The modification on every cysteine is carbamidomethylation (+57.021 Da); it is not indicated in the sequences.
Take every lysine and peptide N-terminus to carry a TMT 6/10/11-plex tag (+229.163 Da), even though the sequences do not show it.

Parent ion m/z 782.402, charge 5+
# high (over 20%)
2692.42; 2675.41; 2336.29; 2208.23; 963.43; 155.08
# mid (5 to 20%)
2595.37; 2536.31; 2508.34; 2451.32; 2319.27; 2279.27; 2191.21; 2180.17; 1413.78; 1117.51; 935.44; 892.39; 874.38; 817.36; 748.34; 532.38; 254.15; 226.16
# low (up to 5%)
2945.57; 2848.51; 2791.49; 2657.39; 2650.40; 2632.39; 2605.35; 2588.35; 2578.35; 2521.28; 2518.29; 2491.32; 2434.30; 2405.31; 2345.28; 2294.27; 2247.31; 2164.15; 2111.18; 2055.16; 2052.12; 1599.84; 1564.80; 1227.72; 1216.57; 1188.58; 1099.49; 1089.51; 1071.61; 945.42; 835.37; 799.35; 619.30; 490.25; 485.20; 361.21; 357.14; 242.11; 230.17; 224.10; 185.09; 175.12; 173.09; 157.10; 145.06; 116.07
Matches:
1) MEEESGAPGVPSGN[Deamidated]GAPGPKGEGERPAQNEKR (very high)
Molecular formula: C155[13C]12H270N45[15N]3O57S
Monoisotopic mass: 3906.9739 Da
Intensity explained: 88%
Bond coverage: 23 of 31
Neutral mass: 3906.974 Da
Order not fixed by the main ion series: G18-K20, G21-E22, G23-E24, P26-E30
Interpreted peaks: 145.06 (internal-SG), 155.08 (internal-PG), 157.10 (internal-GV), 175.12 (y_1), 185.09 (internal-PS), 224.10 (internal-PSG-H2O), 230.17 (whole tag), 242.11 (internal-PSG), 254.15 (internal-PGV), 357.14 (internal-PSGN[Deamidated]), 361.21 (b_1), 485.20 (internal-PSGN[Deamidated]GA), 490.25 (b_2), 532.38 (y_2), 619.30 (b_3), 748.34 (b_4), 817.36 (b_5-H2O), 835.37 (b_5), 874.38 (b_6-H2O), 892.39 (b_6), 935.44 (a_7), 945.42 (b_7-H2O), 963.43 (b_7), 1071.61 (y_7), 1089.51 (a_9), 1099.49 (b_9-H2O), 1117.51 (b_9), 1188.58 (a_10), 1216.57 (b_10), 1227.72 (y_8), 1413.78 (y_10), 1599.84 (y_12), 2111.18 (y_15), 2191.21 (y_16-NH3), 2208.23 (y_16), 2279.27 (y_17), 2319.27 (y_18-NH3), 2336.29 (y_18), 2434.30 (y_19-NH3), 2451.32 (y_19), 2491.32 (y_20-NH3), 2508.34 (y_20), 2578.35 (y_21-NH3), 2595.37 (y_21), 2675.41 (y_22-NH3), 2692.42 (y_22), 2791.49 (y_23), 2848.51 (y_24), 2945.57 (y_25)

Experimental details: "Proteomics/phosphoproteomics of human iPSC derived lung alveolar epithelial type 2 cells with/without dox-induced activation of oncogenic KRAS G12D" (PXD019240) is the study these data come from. In terms of species, the sample is from Homo sapiens. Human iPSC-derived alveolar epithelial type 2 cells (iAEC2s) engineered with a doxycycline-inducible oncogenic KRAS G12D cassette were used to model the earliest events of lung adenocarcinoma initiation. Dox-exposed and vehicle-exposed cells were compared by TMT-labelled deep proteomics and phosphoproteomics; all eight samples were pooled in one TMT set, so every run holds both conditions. Experimental condition: strain: iPSC line with NKX2-1 GFP and SFTPC tdTomato reporters; material: iPSC-derived alveolar epithelial type 2 cells; genotype: doxycycline-inducible KRAS G12D in AAVS1; extract: whole proteome; tmt mix: doxycycline vs vehicle. Cleavage enzyme: trypsin. Instrument used: Q Exactive HF-X. The software merged each recognised isotope cluster into one peak at charge 1.